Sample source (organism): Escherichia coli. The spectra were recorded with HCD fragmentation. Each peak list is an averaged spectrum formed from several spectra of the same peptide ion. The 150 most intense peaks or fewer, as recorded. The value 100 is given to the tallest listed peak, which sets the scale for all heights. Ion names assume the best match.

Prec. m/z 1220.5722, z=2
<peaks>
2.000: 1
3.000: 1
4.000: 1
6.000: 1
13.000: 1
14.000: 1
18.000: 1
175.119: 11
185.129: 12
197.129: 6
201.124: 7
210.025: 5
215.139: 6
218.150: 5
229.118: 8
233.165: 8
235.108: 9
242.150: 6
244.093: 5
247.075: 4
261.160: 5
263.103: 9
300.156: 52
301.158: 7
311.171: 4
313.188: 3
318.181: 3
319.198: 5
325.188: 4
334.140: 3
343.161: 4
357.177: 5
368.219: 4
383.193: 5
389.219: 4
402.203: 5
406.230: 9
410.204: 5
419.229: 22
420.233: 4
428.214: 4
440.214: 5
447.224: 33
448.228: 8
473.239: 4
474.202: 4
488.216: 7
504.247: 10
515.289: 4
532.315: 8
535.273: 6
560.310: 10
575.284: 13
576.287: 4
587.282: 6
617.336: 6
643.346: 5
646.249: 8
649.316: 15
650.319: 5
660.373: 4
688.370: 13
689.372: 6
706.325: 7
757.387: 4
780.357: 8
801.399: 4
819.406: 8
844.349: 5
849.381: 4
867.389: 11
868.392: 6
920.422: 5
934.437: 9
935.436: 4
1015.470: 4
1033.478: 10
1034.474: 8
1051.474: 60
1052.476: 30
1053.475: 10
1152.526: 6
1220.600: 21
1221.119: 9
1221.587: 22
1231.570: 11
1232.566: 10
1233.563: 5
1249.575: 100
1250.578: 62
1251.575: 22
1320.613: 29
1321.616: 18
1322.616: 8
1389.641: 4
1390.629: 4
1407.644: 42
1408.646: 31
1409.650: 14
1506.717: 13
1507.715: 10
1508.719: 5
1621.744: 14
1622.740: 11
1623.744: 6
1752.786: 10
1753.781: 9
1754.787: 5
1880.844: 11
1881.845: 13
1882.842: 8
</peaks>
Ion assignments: 1249.58 = y12, 1250.58 = y12+i, 1051.47 = y10, 300.16 = b3, 1407.64 = y14, 447.22 = b4, 1408.65 = y14+i, 1052.48 = y10+i, 1320.61 = y13, 1251.58 = y12+2i, 419.23 = a4, 1321.62 = y13+i, 649.32 = y6, 1621.74 = y16, 1409.65 = y14+2i, 688.37 = b7, 1881.85 = y19+i, 1506.72 = y15, 185.13 = b2, 1622.74 = y16+i, 867.39 = y8, 1231.57 = y12-H2O, 1880.84 = y19, 1232.57 = y12-H2O+i, 1507.72 = y15+i, 560.31 = b5, 1752.79 = y17, 1053.48 = y10+2i, 406.23 = y4, 1753.78 = y17+i, 235.11 = int DF-CO, 263.10 = int DF, 934.44 = b9, 532.32 = a5, 819.41 = b8, 448.23 = b4+i, 780.36 = y7, 233.17 = int FI-CO, 646.25 = int PSSMNE, 1882.84 = y19+2i, 229.12 = int LD, 1322.62 = y13+2i, 301.16 = b3+i, 201.12 = y2-NH3, 242.15 = int IGA, 1152.53 = y11, 617.34 = b6, 535.27 = y5, 868.39 = y8+i, 1623.74 = y16+2i, 689.37 = b7+i, 261.16 = int FI, 244.09 = int NE, 1233.56 = y12-H2O+2i, 383.19 = int PTPS, 1754.79 = y17+2i, 319.20 = y3, 1508.72 = y15+2i, 218.15 = y2, 357.18 = int SAPT, 650.32 = y6+i, 935.44 = b9+i, 247.08 = int MD, 420.23 = a4+i, 1390.63 = y14-NH3, 660.37 = a7, 849.38 = y8-H2O, 389.22 = int FIGA, 801.40 = b8-H2O, 318.18 = int FIG
Leading candidate: ALDFIGAMDVSAPTPSSMNESTAK, 99%
Molecular formula: C103H166N26O38S2
Bond coverage: 20 of 23
Residues whose order the peaks leave open: A1-L2, P15-S16, A23-K24